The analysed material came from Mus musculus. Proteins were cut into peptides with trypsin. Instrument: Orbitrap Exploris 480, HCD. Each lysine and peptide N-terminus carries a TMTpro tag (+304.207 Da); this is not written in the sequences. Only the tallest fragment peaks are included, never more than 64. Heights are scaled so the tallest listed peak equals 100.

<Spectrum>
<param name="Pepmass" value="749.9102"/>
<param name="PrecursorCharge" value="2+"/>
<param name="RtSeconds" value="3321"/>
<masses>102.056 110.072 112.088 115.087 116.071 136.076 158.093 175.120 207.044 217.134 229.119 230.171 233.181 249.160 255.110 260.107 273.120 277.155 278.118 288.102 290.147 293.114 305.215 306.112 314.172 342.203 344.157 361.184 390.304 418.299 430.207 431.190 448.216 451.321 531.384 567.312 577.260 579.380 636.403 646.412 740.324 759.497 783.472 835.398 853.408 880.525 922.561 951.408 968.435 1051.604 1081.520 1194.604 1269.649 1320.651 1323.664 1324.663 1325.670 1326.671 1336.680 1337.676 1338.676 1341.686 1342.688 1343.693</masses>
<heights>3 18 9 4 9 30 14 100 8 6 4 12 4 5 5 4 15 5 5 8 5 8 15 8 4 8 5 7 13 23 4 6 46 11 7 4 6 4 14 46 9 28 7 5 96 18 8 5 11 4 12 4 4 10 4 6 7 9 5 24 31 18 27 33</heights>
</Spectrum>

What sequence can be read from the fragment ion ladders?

Since the precursor at m/z 749.9102 has charge 2+, its neutral mass is 1497.806 Da.

y series, read from the C-terminus, starting from water plus a proton (19.018):
y1 175.120: +156.102 = R
y2 290.147: +115.027 = D
y3 361.184: +71.037 = A
y4 448.216: +87.032 = S
y5 577.260: +129.044 = E
y6 740.324: +163.064 = Y
y7 853.408: +113.084 = L/I
y8 968.435: +115.027 = D
y9 1081.520: +113.085 = L/I
Intact peptide (MH+) less the final y ion: 417.29 = L/I with the terminal +304.21

Take a proton (1.007) as the start and read the b series from the N-terminus:
b1 418.299: +417.292 = L/I with the terminal +304.21
b2 531.384: +113.085 = L/I
b3 646.412: +115.028 = D
b4 759.497: +113.085 = L/I
b5 922.561: +163.064 = Y
b6 1051.604: +129.043 = E

This spectrum was matched to LLDLYESADR, which has a computed mass of 1497.800 Da. These steps cannot tell L from I.

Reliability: almost certain
Peak identities: 102.06 is imm E, 112.09 is imm R-NH3, 136.08 is imm Y, 158.09 is y1-NH3, 175.12 is y1, 229.12 is internal-LD, 249.16 is internal-LY-CO, 273.12 is y2-NH3, 277.16 is internal-LY, 290.15 is y2, 293.11 is internal-YE, 305.22 is whole tag, 342.20 is internal-LDL, 344.16 is y3-NH3, 361.18 is y3, 390.30 is a1, 418.30 is b1, 430.21 is y4-H2O, 431.19 is y4-NH3, 448.22 is y4, 531.38 is b2, 577.26 is y5, 646.41 is b3, 740.32 is y6, 759.50 is b4, 835.40 is y7-H2O, 853.41 is y7, 922.56 is b5, 951.41 is y8-NH3, 968.44 is y8, 1051.60 is b6, 1081.52 is y9